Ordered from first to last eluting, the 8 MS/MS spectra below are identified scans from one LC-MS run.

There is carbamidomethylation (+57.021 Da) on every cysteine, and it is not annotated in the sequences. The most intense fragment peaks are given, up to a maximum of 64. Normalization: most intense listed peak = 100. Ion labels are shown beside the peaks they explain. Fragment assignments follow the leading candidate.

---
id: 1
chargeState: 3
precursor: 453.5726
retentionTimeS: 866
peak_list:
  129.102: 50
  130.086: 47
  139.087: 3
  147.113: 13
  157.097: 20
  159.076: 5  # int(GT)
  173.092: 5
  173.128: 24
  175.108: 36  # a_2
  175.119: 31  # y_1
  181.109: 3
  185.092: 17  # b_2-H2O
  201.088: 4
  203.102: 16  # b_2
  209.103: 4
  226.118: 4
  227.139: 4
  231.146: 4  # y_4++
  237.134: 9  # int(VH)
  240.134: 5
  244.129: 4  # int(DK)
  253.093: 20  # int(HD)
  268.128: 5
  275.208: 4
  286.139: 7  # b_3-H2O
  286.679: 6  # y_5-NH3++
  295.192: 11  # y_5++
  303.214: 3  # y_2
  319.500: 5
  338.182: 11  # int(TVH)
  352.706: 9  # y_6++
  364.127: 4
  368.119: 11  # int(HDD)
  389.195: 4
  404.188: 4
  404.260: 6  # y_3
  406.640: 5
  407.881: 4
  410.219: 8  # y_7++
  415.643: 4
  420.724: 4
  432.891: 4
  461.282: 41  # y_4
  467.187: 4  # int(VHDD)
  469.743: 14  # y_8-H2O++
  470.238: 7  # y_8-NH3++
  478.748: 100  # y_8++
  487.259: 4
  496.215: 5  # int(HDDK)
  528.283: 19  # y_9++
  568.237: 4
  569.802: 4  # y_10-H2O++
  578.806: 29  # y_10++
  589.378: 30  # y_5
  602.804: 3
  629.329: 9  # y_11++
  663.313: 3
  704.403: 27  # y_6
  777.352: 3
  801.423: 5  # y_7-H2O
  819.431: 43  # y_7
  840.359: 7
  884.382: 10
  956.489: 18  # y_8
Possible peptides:
  TTTVHDDKGTKR (prob. 99%)

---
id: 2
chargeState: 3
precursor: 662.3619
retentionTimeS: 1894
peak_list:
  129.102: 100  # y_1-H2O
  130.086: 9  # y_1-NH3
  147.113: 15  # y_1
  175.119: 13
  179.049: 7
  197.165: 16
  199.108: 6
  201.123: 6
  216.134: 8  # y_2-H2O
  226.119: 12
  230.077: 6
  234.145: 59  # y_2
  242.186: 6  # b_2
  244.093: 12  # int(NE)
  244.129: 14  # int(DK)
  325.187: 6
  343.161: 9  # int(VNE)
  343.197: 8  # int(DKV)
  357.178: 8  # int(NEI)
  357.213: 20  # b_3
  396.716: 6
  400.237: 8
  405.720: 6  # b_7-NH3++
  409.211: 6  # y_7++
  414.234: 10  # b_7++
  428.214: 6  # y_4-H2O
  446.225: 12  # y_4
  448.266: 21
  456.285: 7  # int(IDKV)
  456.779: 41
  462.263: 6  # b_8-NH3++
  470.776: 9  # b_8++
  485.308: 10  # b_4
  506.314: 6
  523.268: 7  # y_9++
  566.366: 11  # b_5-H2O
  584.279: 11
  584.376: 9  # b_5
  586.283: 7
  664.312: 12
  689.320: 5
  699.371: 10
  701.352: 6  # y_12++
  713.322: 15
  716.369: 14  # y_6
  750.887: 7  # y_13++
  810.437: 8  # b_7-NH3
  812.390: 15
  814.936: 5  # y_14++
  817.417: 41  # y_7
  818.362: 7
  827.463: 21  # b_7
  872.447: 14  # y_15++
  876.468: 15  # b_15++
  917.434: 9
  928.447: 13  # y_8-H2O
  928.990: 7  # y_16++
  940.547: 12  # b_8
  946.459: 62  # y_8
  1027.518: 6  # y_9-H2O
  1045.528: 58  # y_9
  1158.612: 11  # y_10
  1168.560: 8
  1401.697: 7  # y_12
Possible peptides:
  KIDKVNEIVETNRPDSK (prob. 99%)

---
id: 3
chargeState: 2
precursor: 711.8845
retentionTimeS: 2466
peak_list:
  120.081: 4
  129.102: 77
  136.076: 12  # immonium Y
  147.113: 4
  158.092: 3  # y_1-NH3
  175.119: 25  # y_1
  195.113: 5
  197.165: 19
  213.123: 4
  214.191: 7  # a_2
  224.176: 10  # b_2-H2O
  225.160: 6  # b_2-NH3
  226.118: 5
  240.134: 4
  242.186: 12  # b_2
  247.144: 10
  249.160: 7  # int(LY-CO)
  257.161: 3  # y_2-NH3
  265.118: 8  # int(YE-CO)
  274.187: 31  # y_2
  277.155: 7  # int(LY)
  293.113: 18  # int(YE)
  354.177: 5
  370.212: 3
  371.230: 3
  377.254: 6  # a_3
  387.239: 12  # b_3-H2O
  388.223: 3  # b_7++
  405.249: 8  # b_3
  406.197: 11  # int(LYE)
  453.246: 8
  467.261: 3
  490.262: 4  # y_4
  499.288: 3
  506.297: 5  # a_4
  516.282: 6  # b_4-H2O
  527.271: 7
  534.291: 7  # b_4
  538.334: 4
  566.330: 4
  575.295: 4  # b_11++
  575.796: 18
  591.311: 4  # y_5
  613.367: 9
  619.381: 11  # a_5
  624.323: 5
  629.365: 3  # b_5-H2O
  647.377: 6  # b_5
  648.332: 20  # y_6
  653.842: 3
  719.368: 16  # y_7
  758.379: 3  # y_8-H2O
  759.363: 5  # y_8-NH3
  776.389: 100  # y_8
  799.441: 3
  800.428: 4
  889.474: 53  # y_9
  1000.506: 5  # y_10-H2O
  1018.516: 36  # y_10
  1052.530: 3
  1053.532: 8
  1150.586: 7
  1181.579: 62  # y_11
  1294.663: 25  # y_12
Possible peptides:
  KLYEIGAGTSEVR (prob. 99%)

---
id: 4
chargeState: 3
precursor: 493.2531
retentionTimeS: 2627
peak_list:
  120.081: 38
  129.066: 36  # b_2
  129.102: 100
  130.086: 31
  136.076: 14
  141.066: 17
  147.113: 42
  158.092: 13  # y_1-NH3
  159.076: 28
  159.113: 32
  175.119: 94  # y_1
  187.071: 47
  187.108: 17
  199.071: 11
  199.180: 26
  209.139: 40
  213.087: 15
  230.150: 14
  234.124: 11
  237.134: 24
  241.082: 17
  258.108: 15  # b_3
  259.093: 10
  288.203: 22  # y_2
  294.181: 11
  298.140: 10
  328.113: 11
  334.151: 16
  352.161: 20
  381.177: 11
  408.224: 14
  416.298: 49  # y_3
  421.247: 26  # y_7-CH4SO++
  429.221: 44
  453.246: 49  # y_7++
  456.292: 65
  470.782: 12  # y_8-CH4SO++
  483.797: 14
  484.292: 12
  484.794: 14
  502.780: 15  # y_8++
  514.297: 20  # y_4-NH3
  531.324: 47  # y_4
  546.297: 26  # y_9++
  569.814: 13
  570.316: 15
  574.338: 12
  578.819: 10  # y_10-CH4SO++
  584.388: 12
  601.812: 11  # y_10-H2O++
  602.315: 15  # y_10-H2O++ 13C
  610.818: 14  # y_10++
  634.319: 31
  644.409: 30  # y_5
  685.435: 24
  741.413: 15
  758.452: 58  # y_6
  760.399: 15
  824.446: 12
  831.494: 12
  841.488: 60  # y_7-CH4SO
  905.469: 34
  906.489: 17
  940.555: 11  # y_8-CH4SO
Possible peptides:
  AGEESVM(+15.99)NLDKLR (prob. 99%)

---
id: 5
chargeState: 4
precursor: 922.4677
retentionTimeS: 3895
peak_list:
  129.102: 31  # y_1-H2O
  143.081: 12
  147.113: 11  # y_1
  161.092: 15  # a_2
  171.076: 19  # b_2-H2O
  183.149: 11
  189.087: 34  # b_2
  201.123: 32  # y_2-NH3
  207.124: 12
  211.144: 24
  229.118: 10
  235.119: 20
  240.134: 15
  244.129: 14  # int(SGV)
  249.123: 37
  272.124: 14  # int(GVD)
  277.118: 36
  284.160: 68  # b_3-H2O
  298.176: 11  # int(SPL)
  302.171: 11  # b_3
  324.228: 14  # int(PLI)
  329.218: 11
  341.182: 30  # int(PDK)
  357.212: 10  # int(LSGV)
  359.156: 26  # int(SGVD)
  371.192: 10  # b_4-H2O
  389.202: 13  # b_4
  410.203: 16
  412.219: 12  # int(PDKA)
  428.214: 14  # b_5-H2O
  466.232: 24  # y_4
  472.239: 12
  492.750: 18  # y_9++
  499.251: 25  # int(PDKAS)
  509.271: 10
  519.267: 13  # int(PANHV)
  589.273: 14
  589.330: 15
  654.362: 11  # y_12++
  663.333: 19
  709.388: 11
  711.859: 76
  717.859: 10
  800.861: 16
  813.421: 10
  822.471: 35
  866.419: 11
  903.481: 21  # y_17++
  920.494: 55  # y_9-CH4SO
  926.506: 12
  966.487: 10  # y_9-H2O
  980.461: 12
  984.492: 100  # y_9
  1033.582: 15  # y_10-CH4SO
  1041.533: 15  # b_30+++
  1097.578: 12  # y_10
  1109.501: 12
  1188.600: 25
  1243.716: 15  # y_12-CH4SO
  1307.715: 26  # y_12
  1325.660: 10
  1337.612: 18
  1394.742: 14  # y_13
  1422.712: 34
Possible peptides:
  STLSGVDLENGTCSHPLIPDKASPLLPANHVTM(+15.99)AK (prob. 90%)

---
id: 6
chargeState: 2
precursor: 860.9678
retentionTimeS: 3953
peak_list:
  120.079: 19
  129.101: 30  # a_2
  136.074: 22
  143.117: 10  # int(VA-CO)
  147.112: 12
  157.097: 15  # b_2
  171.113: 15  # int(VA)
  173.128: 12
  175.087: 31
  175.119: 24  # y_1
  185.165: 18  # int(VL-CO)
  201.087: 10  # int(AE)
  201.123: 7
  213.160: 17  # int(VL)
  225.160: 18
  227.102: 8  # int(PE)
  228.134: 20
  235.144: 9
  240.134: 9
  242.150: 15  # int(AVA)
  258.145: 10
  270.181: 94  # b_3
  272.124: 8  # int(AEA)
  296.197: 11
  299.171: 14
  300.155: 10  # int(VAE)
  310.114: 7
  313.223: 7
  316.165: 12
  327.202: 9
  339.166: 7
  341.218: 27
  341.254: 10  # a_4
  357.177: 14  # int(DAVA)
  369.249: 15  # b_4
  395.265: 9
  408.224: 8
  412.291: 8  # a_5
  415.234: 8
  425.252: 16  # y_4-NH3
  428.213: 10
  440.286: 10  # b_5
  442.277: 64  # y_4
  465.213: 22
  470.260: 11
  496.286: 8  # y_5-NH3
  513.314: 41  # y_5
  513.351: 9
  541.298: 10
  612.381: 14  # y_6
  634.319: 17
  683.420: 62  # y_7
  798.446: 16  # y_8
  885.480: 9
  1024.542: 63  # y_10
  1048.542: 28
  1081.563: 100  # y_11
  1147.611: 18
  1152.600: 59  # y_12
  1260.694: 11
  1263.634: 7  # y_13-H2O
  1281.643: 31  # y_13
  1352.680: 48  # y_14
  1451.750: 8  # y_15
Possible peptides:
  GVLVAEAGPEDAVAPGLR (prob. 99%)

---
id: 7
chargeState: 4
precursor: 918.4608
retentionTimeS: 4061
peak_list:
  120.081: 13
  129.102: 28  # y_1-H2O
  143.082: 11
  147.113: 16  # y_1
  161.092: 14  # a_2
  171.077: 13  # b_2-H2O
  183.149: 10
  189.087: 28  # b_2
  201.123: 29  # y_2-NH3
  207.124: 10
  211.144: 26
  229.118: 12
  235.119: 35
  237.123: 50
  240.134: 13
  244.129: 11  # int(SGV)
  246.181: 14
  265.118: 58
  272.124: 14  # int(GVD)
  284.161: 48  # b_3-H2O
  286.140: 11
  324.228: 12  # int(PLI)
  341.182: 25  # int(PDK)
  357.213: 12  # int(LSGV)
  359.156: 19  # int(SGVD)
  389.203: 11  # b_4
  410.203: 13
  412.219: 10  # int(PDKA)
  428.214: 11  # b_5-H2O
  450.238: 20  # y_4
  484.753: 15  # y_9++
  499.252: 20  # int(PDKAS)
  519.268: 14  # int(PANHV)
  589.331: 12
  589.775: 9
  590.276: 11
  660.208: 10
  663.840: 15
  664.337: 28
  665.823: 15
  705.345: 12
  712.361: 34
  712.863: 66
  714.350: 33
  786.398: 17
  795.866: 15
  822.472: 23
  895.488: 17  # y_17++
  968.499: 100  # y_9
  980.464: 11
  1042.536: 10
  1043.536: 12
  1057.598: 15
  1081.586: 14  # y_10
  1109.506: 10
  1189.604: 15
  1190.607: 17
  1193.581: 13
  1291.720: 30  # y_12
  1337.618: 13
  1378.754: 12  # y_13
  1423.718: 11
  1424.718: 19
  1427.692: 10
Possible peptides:
  STLSGVDLENGTCSHPLIPDKASPLLPANHVTMAK (prob. 90%)

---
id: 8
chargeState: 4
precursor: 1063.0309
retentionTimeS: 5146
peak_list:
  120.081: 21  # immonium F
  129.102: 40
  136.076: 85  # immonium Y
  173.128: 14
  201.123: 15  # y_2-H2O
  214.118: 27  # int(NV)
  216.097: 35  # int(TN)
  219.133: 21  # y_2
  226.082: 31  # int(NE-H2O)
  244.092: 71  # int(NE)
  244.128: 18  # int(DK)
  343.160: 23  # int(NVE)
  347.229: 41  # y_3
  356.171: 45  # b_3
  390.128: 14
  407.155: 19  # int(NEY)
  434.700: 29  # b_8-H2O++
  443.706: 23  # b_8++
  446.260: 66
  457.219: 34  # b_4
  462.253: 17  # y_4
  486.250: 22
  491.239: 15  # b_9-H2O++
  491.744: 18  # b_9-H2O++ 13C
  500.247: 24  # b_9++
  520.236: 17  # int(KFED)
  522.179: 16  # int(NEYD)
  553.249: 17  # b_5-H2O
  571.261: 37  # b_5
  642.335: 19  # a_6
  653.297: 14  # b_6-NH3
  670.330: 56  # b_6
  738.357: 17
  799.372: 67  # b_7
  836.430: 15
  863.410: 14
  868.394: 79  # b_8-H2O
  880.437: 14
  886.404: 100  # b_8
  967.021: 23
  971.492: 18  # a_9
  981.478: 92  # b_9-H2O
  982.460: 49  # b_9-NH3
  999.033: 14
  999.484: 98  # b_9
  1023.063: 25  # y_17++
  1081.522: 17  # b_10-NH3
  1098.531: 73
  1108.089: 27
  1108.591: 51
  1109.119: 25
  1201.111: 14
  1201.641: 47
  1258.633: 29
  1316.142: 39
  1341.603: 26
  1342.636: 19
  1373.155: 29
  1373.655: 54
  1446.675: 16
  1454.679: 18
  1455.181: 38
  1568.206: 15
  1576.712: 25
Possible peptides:
  FAHTNVESLVNEYDDNGEGIILFRPSHLTNKFEDKTV (prob. 90%)

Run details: The sample under study is from Homo sapiens. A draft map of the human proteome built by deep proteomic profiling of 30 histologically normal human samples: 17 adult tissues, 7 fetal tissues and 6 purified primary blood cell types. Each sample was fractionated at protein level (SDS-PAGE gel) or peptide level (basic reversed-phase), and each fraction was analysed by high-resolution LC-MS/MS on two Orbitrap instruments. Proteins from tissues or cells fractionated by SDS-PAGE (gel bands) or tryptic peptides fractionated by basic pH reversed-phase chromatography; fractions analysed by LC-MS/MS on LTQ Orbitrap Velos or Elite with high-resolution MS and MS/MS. Sample conditions: clinical group: histologically normal; time: fetal; material: liver; extract: basic reversed-phase peptide fractionation; method: basic reversed-phase fractionation, LTQ Orbitrap Elite; fraction: 21. The technique used to fragment the peptides was HCD.